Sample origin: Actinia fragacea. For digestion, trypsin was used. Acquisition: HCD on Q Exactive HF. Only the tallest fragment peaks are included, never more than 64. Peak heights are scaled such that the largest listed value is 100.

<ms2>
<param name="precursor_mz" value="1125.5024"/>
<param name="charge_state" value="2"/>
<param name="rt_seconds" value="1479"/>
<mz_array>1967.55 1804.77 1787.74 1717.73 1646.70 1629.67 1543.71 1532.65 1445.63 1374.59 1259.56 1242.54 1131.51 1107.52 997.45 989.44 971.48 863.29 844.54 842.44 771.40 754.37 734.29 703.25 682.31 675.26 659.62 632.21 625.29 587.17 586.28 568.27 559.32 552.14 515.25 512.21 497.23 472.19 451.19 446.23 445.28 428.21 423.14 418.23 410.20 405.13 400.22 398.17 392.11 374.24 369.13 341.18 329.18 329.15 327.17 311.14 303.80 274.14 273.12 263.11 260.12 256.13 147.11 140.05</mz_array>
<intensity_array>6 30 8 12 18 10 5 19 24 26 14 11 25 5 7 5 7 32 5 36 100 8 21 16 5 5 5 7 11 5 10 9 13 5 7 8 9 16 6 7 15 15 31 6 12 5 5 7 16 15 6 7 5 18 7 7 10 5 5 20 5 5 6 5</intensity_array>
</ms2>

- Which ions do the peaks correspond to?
  147.11 y(1)
374.24 y(3)
445.28 y(4)
559.32 y(5)
771.40 y(7)
842.44 y(8)
971.48 y(9)
1131.51 y(10)
1259.56 y(11)
1374.59 y(12)
1445.63 y(13)
1532.65 y(14)
1646.70 y(15)
1717.73 y(16)
1804.77 y(17)
260.12 b(3)
446.23 b(5)
754.37 y(7)-NH3
1242.54 y(11)-NH3
1629.67 y(15)-NH3
329.15 b(4)-H2O
428.21 b(5)-H2O
515.25 b(6)-H2O
586.28 b(7)-H2O
418.23 a(5)
256.13 SSV-H2O internal
273.12 SAN internal
274.14 SSV internal
398.17 APDN internal
512.21 PDNAN internal
625.29 PDNANI internal

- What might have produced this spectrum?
  TASSVSANSADQC(cam)EAPDNANIK (secure, 99%)

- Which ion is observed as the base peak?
  m/z 771.40 is assigned as y(7), that is, the last 7 residues (PDNANIK), charge 1+.